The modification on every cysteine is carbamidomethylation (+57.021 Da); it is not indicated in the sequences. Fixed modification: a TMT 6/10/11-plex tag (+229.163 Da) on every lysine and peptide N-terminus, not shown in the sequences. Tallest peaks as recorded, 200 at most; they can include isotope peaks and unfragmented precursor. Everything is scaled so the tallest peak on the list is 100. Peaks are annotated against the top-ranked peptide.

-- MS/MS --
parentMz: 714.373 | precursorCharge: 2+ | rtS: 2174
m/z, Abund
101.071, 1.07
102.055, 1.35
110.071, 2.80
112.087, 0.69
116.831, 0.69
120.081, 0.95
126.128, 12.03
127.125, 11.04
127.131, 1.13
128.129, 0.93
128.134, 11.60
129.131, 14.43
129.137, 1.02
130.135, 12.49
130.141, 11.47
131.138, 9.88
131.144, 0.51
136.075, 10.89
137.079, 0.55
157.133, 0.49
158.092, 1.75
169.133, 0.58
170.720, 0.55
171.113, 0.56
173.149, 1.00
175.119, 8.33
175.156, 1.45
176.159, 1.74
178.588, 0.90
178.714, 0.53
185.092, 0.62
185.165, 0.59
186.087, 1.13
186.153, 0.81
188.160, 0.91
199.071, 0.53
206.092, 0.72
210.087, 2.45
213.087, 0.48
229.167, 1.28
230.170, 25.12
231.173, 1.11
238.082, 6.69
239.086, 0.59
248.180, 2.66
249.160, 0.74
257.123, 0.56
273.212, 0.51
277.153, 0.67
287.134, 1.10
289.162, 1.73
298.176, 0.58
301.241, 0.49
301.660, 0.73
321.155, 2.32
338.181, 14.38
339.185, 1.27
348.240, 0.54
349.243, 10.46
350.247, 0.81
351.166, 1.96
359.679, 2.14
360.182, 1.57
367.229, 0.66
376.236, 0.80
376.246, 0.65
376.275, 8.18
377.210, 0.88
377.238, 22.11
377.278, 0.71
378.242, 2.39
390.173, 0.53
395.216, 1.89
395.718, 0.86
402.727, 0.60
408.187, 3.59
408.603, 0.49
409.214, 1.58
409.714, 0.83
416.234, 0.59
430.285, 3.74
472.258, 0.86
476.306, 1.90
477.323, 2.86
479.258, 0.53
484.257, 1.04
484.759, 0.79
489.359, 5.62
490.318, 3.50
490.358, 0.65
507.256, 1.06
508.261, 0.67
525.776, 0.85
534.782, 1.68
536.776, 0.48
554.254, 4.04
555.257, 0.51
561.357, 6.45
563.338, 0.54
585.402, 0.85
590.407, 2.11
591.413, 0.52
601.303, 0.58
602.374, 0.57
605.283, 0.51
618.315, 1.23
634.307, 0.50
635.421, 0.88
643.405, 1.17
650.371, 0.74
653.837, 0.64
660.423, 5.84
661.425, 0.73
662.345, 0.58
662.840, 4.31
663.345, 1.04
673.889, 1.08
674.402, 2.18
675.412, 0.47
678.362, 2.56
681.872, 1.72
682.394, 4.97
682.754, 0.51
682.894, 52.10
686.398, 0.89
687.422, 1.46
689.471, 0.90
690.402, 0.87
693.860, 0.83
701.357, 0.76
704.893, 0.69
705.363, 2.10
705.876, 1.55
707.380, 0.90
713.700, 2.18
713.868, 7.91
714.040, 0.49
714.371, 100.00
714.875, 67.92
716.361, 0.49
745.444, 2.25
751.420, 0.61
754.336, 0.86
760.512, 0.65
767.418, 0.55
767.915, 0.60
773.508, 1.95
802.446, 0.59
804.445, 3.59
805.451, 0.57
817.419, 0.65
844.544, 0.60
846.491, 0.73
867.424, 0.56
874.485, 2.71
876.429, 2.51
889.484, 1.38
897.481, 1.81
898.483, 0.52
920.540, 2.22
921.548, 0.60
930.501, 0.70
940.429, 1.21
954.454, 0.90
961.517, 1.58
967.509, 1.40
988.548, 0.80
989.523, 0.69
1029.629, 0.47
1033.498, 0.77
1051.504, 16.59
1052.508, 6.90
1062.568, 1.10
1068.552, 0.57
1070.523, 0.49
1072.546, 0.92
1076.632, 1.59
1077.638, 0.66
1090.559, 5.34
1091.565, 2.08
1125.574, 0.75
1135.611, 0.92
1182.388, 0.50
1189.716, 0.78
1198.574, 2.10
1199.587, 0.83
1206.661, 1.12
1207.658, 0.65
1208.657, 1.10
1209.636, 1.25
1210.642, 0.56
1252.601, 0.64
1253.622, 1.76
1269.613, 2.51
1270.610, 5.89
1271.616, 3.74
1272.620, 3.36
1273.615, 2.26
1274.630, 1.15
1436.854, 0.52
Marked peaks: y1 = 175.12; y2 = 338.18; y4 = 554.25; y6 = 754.34; y7 = 867.42; y8 = 954.45; y9 = 1051.50; b1 = 377.24; b4 = 674.40; b5 = 745.44; b6 = 874.49; b7 = 961.52; b8 = 1090.56; b9 = 1253.62; y1-NH3 = 158.09; y2-NH3 = 321.16; y9-H2O = 1033.50; b8-H2O = 1072.55; a1 = 349.24; a6 = 846.49; a8 = 1062.57; prec-H2O++ = 705.36; prec++ = 714.37; internal PSL = 298.18; imm(E) = 102.06; imm(R-NH3) = 112.09; imm(F) = 120.08; imm(Y) = 136.08; intact tag = 230.17; reporter = 126.13; reporter = 127.13; reporter = 127.13; reporter = 128.13; reporter = 128.13; reporter = 129.13; reporter = 129.14; reporter = 130.14; reporter = 130.14; reporter = 131.14; reporter = 131.14; imm(Y) 13C = 137.08; intact tag 13C = 231.17; y2 13C = 339.19; a1 13C = 350.25; b1 13C = 378.24; y4 13C = 555.26; prec++ 13C = 714.88; y9 13C = 1052.51; b8 13C = 1091.57
Top candidate: FPSLAESEYR
How sure: firm, 99%
PTMs: only the fixed ones; Chemical formula: C62[13C]4H99N14[15N]O20; Calculated monoisotopic mass: 1426.7295 Da; Intensity explained: 61%; Backbone bonds with an ion: 9 of 9; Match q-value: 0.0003; Residues whose order the peaks leave open: none
Looks chimeric with: FVSDM(ox)DLK, 2+, precursor 714.89. Ions: y1 = 376.28; b2 = 476.31; y2 = 489.36; b3 = 563.34; b4 = 678.36; y4 = 751.42; b6 = 940.43

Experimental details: The biological source of the sample is Oceanidesulfovibrio marinus. Recorded for this sample: run type: fraction series; strain: CS1; material: cells. The enzyme used for digestion was trypsin. Note that the data were acquired on Q Exactive Plus with HCD fragmentation.